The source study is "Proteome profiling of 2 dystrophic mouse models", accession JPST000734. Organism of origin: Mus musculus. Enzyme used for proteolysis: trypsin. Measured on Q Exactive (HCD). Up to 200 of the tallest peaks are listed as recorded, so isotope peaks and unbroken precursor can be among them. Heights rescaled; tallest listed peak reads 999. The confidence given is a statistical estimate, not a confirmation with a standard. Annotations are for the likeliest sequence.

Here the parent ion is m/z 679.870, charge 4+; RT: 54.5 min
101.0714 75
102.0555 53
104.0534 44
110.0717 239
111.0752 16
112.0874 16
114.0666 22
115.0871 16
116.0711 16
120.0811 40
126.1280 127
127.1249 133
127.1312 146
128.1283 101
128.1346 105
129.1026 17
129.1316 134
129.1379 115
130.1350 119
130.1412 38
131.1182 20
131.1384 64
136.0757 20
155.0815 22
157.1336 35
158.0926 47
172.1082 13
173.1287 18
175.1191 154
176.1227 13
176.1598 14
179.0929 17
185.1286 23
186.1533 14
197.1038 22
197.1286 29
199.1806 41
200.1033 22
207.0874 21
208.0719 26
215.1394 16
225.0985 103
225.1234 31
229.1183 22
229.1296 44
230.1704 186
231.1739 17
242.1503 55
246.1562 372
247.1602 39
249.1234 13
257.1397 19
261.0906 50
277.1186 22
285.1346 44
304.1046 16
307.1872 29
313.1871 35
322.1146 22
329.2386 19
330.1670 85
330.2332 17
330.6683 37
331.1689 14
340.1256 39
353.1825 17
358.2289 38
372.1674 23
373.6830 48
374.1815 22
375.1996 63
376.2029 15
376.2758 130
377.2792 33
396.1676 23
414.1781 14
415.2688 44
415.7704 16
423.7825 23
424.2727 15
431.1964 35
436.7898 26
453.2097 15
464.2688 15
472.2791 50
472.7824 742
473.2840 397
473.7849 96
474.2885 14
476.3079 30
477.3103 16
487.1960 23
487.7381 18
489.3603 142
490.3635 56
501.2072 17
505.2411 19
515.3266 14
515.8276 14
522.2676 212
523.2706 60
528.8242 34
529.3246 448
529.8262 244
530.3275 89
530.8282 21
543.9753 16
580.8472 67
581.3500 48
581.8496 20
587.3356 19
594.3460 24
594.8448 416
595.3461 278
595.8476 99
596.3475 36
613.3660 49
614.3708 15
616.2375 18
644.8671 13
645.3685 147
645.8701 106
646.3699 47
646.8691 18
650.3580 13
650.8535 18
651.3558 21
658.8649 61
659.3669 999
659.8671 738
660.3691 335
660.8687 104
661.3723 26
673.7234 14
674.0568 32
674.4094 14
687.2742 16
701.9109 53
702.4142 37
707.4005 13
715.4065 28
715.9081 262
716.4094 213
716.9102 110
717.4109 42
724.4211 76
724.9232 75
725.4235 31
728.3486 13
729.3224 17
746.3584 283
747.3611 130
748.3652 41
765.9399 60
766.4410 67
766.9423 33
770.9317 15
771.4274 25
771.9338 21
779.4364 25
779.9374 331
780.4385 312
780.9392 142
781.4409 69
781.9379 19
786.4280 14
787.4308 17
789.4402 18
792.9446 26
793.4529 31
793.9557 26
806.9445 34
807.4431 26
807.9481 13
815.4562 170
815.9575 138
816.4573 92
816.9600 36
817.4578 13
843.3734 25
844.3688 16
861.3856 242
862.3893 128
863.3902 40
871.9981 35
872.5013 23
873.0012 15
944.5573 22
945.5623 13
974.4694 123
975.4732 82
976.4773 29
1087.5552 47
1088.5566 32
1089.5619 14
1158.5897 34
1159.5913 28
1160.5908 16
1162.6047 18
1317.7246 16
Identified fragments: imm(Q) 101.07 | imm(E) 102.06 | imm(M) 104.05 | imm(H) 110.07 | imm(H) isotope 111.08 | imm(R-17) 112.09 | imm(F) 120.08 | reporter 126.13 | reporter 127.12 | reporter 127.13 | reporter 128.13 | reporter 128.13 | reporter 129.13 | reporter 129.14 | reporter 130.14 | reporter 130.14 | reporter 131.14 | internal AL-28 157.13 | y1-17 158.09 | internal QA-28 172.11 | y1 175.12 | y1 isotope 176.12 | internal AL 185.13 | internal SH-28 197.10 | internal QA 200.10 | internal SH-18 207.09 | internal SH 225.10 | internal DL 229.12 | y2-17 229.13 | whole tag 230.17 | whole tag isotope 231.17 | internal LQ 242.15 | y2 246.16 | y2 isotope 247.16 | internal FE-28 249.12 | internal HF-28 257.14 | internal ME 261.09 | internal FE 277.12 | internal HF 285.13 | internal LQA 313.19 | internal DSH-18 322.11 | y5^2 330.17 | a1 330.23 | y5^2 isotope 330.67 | y5^2 2nd isotope 331.17 | internal DSH 340.13 | b1 358.23 | internal SHF 372.17 | y6^2 373.68 | y6^2 isotope 374.18 | y3 375.20 | y3 isotope 376.20 | internal HFE-18 396.17 | internal HFE 414.18 | b3^2 415.27 | b3^2 isotope 415.77 | y7^2 431.20 | internal IDSH 453.21 | b4-17^2 464.27 | b4^2 472.78 | b4^2 isotope 473.28 | b4^2 2nd isotope 473.78 | b4^2 3rd isotope 474.29 | internal DSHF 487.20 | y8^2 487.74 | internal SHFE 501.21 | y4-17 505.24 | y4 522.27 | y4 isotope 523.27 | b5^2 529.32 | b5^2 isotope 529.83 | b5^2 2nd isotope 530.33 | b5^2 3rd isotope 530.83 | internal NK(+229.16)D 587.34 | b6^2 594.84 | b6^2 isotope 595.35 | b6^2 2nd isotope 595.85 | b6^2 3rd isotope 596.35 | b7-18^2 650.36 | b7-17^2 650.85 | b7-17^2 isotope 651.36 | b7^2 659.37 | b7^2 isotope 659.87 | b7^2 2nd isotope 660.37 | b7^2 3rd isotope 660.87 | b8-17^2 707.40 | b8^2 715.91 | b8^2 isotope 716.41 | b8^2 2nd isotope 716.91 | b8^2 3rd isotope 717.41 | y6-18 728.35 | y6 746.36 | y6 isotope 747.36 | y6 2nd isotope 748.37 | b9-18^2 770.93 | b9-17^2 771.43 | b9-17^2 isotope 771.93 | b9^2 779.94 | b9^2 isotope 780.44 | b9^2 2nd isotope 780.94 | b9^2 3rd isotope 781.44 | b10-17^2 806.94 | b10-17^2 isotope 807.44 | b10-17^2 2nd isotope 807.95 | b10^2 815.46 | b10^2 isotope 815.96 | b10^2 2nd isotope 816.46 | b10^2 3rd isotope 816.96 | y7-18 843.37 | y7 861.39 | y7 isotope 862.39 | y7 2nd isotope 863.39 | b11^2 872.00 | b11^2 isotope 872.50 | b11^2 2nd isotope 873.00 | b4 944.56 | b4 isotope 945.56 | y8 974.47 | y8 isotope 975.47 | y8 2nd isotope 976.48 | y9 1087.56 | y9 isotope 1088.56 | y9 2nd isotope 1089.56 | y10 1158.59 | y10 isotope 1159.59 | y10 2nd isotope 1160.59 | b7 1317.72
Candidates:
1. (+229.16)-QNK(+229.16)DLMELQALIDSHFEAR, 0.99
Formula: C113[13C]8H196N30[15N]2O36S
Theoretical neutral mass: 2715.4420 Da
Matched intensity: 84%
Protein's organism: Mus musculus
Neutral mass: 2715.451 Da
Order not shown by the fragments: N2-K3